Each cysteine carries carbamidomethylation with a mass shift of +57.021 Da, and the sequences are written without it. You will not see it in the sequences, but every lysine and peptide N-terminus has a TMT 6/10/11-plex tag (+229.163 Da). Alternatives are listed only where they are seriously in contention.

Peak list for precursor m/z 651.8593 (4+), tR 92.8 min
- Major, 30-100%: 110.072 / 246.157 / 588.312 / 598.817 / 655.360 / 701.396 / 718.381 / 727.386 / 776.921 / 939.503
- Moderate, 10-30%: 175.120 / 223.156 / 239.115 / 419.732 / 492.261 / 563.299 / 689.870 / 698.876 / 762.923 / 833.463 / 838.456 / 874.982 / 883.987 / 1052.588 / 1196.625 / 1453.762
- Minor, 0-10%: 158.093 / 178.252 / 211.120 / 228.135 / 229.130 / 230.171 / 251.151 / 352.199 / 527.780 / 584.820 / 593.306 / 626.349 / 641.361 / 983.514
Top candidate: QERPQDAAAISGVLTHINLDAR (almost certain, 99%)
Calculated mass: 2603.3983 Da | Error: +3.8 ppm | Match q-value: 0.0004 | Protein: RNAP delta factor (Dhaf_4845, B8FZ88) | Measured neutral mass: 2603.408 Da | Stretches of unproven order: Q1-D6, N18-D20
Annotated peaks:
imm(H) 110.07
y1-NH3+ 158.09
y1+ 175.12
internal-TH-CO 211.12
internal-HI-CO 223.16
internal-IN 228.14
y2-NH3+ 229.13
whole tag 230.17
internal-TH 239.12
y2+ 246.16
internal-HI 251.15
internal-LTH 352.20
y7++ 419.73
b6++ 492.26
b7++ 527.78
b8++ 563.30
y5+ 588.31
b9++ 598.82
b3-NH3+ 626.35
b10++ 655.36
b11-H2O++ 689.87
b11++ 698.88
y6+ 701.40
b12-H2O++ 718.38
b12++ 727.39
b13++ 776.92
b14++ 833.46
y7+ 838.46
b15-H2O++ 874.98
b15++ 883.99
y8+ 939.50
b6+ 983.51
y9+ 1052.59
b9+ 1196.63
b12+ 1453.76

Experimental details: Species sampled: Desulfitobacterium hafniense DCB-2. Conditions of this sample: strain: DCB-2; material: cells; extract: OFF-Gel peptide fraction; fraction: 04. Protein cleavage by trypsin. Instrument: Orbitrap Fusion Lumos; fragmentation: HCD.